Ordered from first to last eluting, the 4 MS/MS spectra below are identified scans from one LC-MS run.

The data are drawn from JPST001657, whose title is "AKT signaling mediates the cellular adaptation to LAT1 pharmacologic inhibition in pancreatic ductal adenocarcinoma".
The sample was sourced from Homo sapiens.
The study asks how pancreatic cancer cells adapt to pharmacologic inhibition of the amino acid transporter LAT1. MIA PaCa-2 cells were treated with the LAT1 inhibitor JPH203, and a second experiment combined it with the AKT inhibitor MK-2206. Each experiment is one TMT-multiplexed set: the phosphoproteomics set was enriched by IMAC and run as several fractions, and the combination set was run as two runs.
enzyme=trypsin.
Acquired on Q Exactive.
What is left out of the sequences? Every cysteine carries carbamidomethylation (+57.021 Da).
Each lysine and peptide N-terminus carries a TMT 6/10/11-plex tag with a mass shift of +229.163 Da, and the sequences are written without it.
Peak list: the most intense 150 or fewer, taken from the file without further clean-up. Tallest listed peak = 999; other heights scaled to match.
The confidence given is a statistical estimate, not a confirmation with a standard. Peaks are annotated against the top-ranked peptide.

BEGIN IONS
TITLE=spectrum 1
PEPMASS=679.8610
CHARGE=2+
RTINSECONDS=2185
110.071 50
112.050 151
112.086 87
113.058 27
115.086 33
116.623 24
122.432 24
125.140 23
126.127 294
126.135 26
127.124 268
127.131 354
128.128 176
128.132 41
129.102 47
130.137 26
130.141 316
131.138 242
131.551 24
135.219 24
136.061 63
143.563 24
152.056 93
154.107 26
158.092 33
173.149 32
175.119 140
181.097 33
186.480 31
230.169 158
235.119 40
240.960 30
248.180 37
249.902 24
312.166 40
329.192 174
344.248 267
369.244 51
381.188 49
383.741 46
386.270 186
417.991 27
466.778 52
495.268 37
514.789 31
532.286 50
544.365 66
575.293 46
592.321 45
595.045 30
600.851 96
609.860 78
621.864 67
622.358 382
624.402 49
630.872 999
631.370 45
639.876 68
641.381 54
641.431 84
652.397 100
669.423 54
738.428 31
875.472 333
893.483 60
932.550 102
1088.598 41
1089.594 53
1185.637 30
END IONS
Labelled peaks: 112.086 = immonium R-NH3 | 126.127 = tag reporter | 126.135 = tag reporter | 127.124 = tag reporter | 127.131 = tag reporter | 128.128 = tag reporter | 128.132 = tag reporter | 130.137 = tag reporter | 130.141 = tag reporter | 131.138 = tag reporter | 158.092 = y1-NH3 | 175.119 = y1 | 230.169 = whole tag | 312.166 = y3-NH3 | 329.192 = y3 | 383.741 = b5²⁺ | 386.270 = b1 | 466.778 = b7-H3PO4²⁺ | 495.268 = y5-H3PO4 | 592.321 = y6-H3PO4 | 630.872 = precursor-H3PO4²⁺ | 631.370 = precursor-H3PO4²⁺ 13C | 641.431 = a4 | 652.397 = b4-NH3 | 669.423 = b4 | 875.472 = y9-H3PO4 | 932.550 = b7-H3PO4
Top hit: RPSVPPS(ph)PGR (confidence 99%)
Backbone bonds with an ion: 5 of 9; Species: Homo sapiens

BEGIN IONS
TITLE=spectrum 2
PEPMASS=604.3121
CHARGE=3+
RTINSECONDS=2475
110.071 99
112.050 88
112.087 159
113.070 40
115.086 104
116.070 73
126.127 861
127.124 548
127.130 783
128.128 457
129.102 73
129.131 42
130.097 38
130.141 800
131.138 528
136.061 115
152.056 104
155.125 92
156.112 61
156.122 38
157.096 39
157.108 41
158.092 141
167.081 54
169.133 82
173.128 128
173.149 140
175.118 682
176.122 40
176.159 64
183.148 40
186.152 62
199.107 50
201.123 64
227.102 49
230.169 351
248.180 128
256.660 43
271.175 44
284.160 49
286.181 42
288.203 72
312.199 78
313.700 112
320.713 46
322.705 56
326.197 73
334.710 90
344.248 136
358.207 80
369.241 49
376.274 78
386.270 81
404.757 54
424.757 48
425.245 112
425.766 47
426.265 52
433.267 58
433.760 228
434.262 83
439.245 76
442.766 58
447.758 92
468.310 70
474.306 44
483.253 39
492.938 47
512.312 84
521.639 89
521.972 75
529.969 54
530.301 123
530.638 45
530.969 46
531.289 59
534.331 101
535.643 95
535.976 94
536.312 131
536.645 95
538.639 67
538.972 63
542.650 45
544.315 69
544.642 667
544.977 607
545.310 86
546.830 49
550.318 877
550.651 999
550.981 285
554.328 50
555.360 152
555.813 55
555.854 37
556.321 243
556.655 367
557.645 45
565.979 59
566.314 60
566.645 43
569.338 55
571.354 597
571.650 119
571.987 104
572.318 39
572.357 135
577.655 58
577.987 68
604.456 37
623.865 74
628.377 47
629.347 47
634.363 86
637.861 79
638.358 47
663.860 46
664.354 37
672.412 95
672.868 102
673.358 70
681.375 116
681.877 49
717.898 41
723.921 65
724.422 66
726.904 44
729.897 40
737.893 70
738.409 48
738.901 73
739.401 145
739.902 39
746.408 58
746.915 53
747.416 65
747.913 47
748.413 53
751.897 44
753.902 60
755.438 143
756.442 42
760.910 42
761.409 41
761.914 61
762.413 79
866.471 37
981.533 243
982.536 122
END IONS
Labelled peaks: 112.087 = immonium R-NH3 | 126.127 = tag reporter | 127.124 = tag reporter | 127.130 = tag reporter | 128.128 = tag reporter | 129.131 = tag reporter | 130.141 = tag reporter | 131.138 = tag reporter | 157.108 = y1-H2O | 158.092 = y1-NH3 | 175.118 = y1 | 176.122 = y1 13C | 230.169 = whole tag | 256.660 = b3-H3PO4²⁺ | 271.175 = y2-NH3 | 286.181 = y5²⁺ | 288.203 = y2 | 334.710 = b4-H3PO4²⁺ | 358.207 = y3-NH3 | 386.270 = b1 | 426.265 = b2-NH3 | 447.758 = b6-H3PO4²⁺ | 474.306 = y4 | 512.312 = b3-H3PO4 | 554.328 = y5-NH3 | 571.354 = y5 | 571.650 = precursor-H3PO4³⁺ | 571.987 = precursor-H3PO4³⁺ 13C | 572.318 = precursor-H3PO4³⁺ 13C2 | 672.412 = y6 | 755.438 = y7-CH4SO | 756.442 = y7-CH4SO 13C | 981.533 = y9-CH4SO | 982.536 = y9-CH4SO 13C
Top hit: RGS(ph)RPEM(ox)TPVSLR (confidence 95%)
Backbone bonds with an ion: 6 of 12; Species: Homo sapiens

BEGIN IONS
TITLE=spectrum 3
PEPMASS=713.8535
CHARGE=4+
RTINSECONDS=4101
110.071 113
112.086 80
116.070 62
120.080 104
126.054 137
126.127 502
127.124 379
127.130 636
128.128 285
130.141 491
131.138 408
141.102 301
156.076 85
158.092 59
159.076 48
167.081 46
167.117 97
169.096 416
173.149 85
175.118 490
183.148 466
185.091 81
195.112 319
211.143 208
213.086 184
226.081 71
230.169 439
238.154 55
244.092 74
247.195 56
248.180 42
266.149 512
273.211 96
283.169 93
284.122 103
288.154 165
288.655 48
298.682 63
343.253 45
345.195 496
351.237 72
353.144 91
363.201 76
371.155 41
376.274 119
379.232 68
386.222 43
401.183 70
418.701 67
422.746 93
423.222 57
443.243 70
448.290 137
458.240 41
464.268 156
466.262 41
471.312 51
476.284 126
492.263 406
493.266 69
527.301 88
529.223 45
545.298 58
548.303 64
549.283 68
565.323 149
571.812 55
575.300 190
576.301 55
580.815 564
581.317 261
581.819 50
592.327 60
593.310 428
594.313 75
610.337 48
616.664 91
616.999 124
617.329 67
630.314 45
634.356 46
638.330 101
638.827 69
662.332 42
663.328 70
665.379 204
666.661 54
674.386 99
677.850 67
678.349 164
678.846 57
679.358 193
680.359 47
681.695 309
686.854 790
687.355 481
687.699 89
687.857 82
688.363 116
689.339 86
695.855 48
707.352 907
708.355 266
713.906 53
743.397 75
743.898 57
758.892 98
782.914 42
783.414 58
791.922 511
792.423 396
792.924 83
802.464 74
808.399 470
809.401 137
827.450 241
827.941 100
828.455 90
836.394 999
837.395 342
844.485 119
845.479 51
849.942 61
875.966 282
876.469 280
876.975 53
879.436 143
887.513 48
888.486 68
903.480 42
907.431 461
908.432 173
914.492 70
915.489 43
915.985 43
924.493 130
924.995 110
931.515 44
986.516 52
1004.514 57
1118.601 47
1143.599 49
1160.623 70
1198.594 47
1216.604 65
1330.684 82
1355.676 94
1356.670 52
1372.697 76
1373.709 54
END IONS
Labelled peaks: 110.071 = immonium H | 112.086 = immonium R-NH3 | 120.080 = immonium F | 126.127 = tag reporter | 127.124 = tag reporter | 127.130 = tag reporter | 128.128 = tag reporter | 130.141 = tag reporter | 131.138 = tag reporter | 141.102 = int AP-CO | 158.092 = y1-NH3 | 159.076 = int AS | 167.081 = int SP-H2O | 167.117 = int PP-CO | 169.096 = int AP | 175.118 = y1 | 183.148 = int PL-CO | 185.091 = int SP | 195.112 = int PP | 211.143 = int PL | 213.086 = int PD | 226.081 = int NE-H2O | 230.169 = whole tag | 244.092 = int NE | 266.149 = int APP | 283.169 = y4²⁺ | 284.122 = int PDA | 345.195 = b1 | 363.201 = int PPAP | 371.155 = int PDAS | 379.232 = int PAPL | 422.746 = y7-H3PO4²⁺ | 423.222 = int PLPD | 464.268 = a2 | 466.262 = y8-H3PO4²⁺ | 476.284 = int PPAPL | 492.263 = b2 | 493.266 = b2 13C | 529.223 = int PDASAS | 545.298 = y10-H3PO4²⁺ | 548.303 = y4-NH3 | 565.323 = y4 | 575.300 = b3-H2O | 576.301 = b3-H2O 13C | 580.815 = y11-H3PO4²⁺ | 581.317 = y11-H3PO4²⁺ 13C | 581.819 = y11-H3PO4²⁺ 13C2 | 593.310 = b3 | 594.313 = b3 13C | 634.356 = y5-H3PO4 | 638.330 = y12-H3PO4²⁺ | 638.827 = y12-H3PO4²⁺ 13C | 679.358 = a4 | 680.359 = a4 13C | 686.854 = y13-H3PO4²⁺ | 687.355 = y13-H3PO4²⁺ 13C | 687.857 = y13-H3PO4²⁺ 13C2 | 688.363 = y13-H3PO4²⁺ 13C3 | 689.339 = b4-H2O | 707.352 = b4 | 708.355 = b4 13C | 743.397 = y14-H3PO4²⁺ | 743.898 = y14-H3PO4²⁺ 13C | 791.922 = y15-H3PO4²⁺ | 792.423 = y15-H3PO4²⁺ 13C | 792.924 = y15-H3PO4²⁺ 13C2 | 808.399 = a5 | 809.401 = a5 13C | 836.394 = b5 | 837.395 = b5 13C | 844.485 = y7-H3PO4 | 875.966 = y17-H3PO4²⁺ | 876.469 = y17-H3PO4²⁺ 13C | 876.975 = y17-H3PO4²⁺ 13C2 | 879.436 = a6 | 907.431 = b6 | 908.432 = b6 13C | 924.493 = y18-H3PO4²⁺ | 924.995 = y18-H3PO4²⁺ 13C | 931.515 = y8-H3PO4 | 1160.623 = y11-H3PO4 | 1372.697 = y13-H3PO4 | 1373.709 = y13-H3PO4 13C
Top hit: DFTNEAPPAPLPDASASPLS(ph)PHRR (confidence 95%)
Backbone bonds with an ion: 8 of 23; Species: Homo sapiens

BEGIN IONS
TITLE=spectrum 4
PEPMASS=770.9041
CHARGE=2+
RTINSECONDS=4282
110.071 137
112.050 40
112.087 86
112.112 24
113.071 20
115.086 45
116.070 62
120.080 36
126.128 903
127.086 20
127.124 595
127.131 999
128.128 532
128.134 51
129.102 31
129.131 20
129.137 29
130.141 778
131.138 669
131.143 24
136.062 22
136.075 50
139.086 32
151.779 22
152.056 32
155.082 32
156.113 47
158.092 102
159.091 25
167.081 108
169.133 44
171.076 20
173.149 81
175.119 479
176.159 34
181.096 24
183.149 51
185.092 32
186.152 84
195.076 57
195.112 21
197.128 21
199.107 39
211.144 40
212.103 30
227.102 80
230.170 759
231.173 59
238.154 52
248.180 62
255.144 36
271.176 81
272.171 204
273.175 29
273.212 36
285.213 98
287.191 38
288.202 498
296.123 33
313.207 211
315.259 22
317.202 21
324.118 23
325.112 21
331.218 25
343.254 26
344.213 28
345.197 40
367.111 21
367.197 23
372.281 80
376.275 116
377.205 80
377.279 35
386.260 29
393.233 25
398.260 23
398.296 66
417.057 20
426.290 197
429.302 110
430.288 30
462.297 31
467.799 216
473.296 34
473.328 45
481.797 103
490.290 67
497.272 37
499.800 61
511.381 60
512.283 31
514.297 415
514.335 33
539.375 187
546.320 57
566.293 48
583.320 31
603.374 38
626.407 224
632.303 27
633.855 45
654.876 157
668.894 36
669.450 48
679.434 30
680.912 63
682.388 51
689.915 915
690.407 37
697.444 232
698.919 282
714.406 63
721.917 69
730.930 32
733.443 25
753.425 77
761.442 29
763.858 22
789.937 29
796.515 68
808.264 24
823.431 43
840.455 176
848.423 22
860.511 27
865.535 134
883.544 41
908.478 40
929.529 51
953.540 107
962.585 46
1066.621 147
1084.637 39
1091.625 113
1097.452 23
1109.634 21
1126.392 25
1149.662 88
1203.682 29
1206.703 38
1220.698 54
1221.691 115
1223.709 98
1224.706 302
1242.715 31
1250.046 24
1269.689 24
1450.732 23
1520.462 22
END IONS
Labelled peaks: 112.087 = immonium R-NH3 | 126.128 = tag reporter | 127.124 = tag reporter | 127.131 = tag reporter | 128.128 = tag reporter | 128.134 = tag reporter | 129.131 = tag reporter | 129.137 = tag reporter | 130.141 = tag reporter | 131.138 = tag reporter | 131.143 = tag reporter | 158.092 = y1-NH3 | 175.119 = y1 | 230.170 = whole tag | 231.173 = whole tag 13C | 271.176 = y2-NH3 | 288.202 = y2 | 377.205 = b1 | 426.290 = b2-CH4SO | 462.297 = a2 | 490.290 = b2 | 497.272 = y4-NH3 | 514.297 = y4 | 539.375 = b3-CH4SO | 583.320 = y5-H3PO4 | 603.374 = b3 | 626.407 = b4-CH4SO | 682.388 = y6-H3PO4 | 690.407 = b4 | 697.444 = b5-CH4SO | 721.917 = precursor-H3PO4²⁺ | 733.443 = a5 | 753.425 = y7-H3PO4 | 761.442 = b5 | 796.515 = b6-CH4SO | 840.455 = y8-H3PO4 | 860.511 = b6 | 929.529 = b7-H3PO4 | 953.540 = y9-H3PO4 | 1066.621 = y10-H3PO4
Top hit: M(ox)LISAVS(ph)PEIR (confidence 99%)
Backbone bonds with an ion: 9 of 10; Species: Homo sapiens